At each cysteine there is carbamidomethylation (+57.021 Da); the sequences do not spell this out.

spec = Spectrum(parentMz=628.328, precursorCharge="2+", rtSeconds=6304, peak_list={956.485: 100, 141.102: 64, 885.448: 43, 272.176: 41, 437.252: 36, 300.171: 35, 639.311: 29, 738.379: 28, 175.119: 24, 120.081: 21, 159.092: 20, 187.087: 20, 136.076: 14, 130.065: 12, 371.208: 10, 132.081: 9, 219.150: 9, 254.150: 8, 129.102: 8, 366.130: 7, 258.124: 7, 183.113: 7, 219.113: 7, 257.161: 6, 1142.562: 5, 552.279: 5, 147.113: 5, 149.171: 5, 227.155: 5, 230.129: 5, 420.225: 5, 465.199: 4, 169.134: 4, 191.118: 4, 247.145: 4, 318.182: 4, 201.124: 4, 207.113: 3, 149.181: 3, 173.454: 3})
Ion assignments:
imm(F) 120.081
imm(Y) 136.076
imm(W) 159.092
y1 175.119
int AF-CO 191.118
int AF 219.113
int FV-CO 219.150
int WA-CO 230.129
int FV 247.145
y2-NH3 257.161
int WA 258.124
a2 272.176
b2 300.171
int AFV 318.182
int SDY 366.130
b3 371.208
y3-NH3 420.225
y3 437.252
int VSDY 465.199
y4 552.279
y5 639.311
y6 738.379
y7 885.448
y8 956.485
y9 1142.562
Interpretation: LWAFVSDYVR, near certain, 99%
Chemical formula: C61H86N14O15 | Calculated monoisotopic mass: 1254.6397 Da | Matched intensity: 75% | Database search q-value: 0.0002 | Species: Fusobacterium nucleatum | Neutral mass: 1254.641 Da

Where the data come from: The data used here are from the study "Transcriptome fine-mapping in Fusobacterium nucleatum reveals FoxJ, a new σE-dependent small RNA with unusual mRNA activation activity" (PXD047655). Material from Fusobacterium nucleatum subsp. nucleatum ATCC 23726 was analysed. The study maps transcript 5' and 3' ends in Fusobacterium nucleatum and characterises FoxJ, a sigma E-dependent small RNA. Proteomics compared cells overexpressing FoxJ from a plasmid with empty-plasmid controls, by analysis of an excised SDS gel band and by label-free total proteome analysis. Digestion was done with trypsin. The mass spectrometer used was Orbitrap Fusion, with HCD as the fragmentation method.